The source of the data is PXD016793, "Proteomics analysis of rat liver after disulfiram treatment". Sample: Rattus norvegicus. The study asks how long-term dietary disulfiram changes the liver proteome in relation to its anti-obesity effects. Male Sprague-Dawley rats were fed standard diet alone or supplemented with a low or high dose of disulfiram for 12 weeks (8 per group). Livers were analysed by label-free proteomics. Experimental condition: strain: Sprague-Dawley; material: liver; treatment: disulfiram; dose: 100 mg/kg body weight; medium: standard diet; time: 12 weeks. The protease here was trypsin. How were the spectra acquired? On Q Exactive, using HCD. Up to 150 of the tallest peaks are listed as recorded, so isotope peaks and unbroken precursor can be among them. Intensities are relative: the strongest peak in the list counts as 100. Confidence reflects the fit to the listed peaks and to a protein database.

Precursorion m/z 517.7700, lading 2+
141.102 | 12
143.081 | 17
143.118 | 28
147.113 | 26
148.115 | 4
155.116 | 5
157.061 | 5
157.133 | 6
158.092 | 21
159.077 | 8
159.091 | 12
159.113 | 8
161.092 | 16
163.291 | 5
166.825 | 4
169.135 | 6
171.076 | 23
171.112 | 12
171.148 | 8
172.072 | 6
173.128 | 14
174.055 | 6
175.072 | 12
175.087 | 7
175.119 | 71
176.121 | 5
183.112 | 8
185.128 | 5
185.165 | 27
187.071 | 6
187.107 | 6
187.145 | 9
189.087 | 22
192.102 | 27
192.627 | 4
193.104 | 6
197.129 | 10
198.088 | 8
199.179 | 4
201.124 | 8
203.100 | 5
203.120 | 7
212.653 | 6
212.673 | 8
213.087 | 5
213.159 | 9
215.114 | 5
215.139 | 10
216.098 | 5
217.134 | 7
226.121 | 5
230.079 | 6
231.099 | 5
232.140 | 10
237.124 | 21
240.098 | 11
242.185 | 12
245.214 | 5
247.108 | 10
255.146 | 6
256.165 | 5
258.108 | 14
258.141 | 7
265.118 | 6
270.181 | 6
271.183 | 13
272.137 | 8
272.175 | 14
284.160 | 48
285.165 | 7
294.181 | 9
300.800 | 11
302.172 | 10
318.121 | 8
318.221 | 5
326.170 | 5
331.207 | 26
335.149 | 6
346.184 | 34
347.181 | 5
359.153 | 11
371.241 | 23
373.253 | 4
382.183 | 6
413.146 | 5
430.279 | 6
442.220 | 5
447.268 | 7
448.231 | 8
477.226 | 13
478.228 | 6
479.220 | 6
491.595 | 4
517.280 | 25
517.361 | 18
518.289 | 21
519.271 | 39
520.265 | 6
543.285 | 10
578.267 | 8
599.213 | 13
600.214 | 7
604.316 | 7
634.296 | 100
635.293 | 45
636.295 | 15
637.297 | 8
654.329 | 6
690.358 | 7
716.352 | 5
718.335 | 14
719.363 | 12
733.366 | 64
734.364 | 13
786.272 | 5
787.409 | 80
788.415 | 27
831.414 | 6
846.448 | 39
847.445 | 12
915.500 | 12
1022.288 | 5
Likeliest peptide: STLVDALC(+57.02)R
Estimated confidence: 99%
PTMs: carbamidomethylation on C8 | Calculated mass: 1033.5226 Da | Precursor mass error: +2.7 ppm | Intensity explained: 29% | Backbone bonds with an ion: 6 of 8 | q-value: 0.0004 | Protein: Tripeptidyl-peptidase 2 (Tpp2, Q64560) | Residues whose order the peaks leave open: S1-T2, D5-A6
Fragment annotation:
158.092  y1-NH3
161.092  a2
171.076  b2-H2O
175.119  y1
176.121  y1 iso1
189.087  b2
284.160  b3-H2O
285.165  b3-H2O iso1
302.172  b3
318.121  y2-NH3
335.149  y2
448.231  y3
634.296  y5
733.366  y6
734.364  y6 iso1
846.448  y7
847.445  y7 iso1